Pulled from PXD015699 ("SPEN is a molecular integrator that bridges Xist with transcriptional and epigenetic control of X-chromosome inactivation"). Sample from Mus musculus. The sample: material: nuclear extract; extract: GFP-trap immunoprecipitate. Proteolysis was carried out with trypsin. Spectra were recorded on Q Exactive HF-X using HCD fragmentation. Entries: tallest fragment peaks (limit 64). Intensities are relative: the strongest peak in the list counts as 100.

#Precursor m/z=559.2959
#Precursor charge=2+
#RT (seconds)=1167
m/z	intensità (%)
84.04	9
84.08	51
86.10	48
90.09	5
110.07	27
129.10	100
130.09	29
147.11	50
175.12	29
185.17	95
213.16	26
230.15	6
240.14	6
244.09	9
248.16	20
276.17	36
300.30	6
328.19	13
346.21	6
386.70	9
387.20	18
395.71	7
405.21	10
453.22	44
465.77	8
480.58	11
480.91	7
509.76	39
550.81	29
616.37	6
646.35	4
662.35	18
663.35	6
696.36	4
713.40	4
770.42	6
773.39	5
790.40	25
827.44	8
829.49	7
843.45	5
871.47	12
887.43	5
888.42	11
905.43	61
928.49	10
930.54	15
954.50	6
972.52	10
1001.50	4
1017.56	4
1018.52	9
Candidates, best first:
* VLDQEKETR 99%
PTMs: none | Chemical formula: C46H80N14O18 | Mass error: -0.2 ppm | Explained intensity: 58% | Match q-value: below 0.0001 | Observed mass: 1116.577 Da
Peak labels: 84.04 is imm E-H2O; 84.08 is imm K-NH3; 86.10 is imm L/I; 175.12 is y1; 185.17 is a2; 213.16 is b2; 244.09 is int. DQ; 276.17 is y2; 328.19 is b3; 386.70 is y6-H2O++; 387.20 is y3-H2O; 395.71 is y6++; 405.21 is y3; 453.22 is y7++; 509.76 is y8++; 662.35 is y5; 696.36 is b6-NH3; 773.39 is y6-NH3; 790.40 is y6; 887.43 is y7-H2O; 888.42 is y7-NH3; 905.43 is y7; 1001.50 is y8-NH3; 1018.52 is y8
Further peaks fit a co-eluting peptide: TSTGRPLGTTK [z=2] - 147.11 is y1; 248.16 is y2; 616.37 is y6; 713.40 is b7; 770.42 is b8; 829.49 is y8; 871.47 is b9; 930.54 is y9; 972.52 is b10; 1017.56 is y10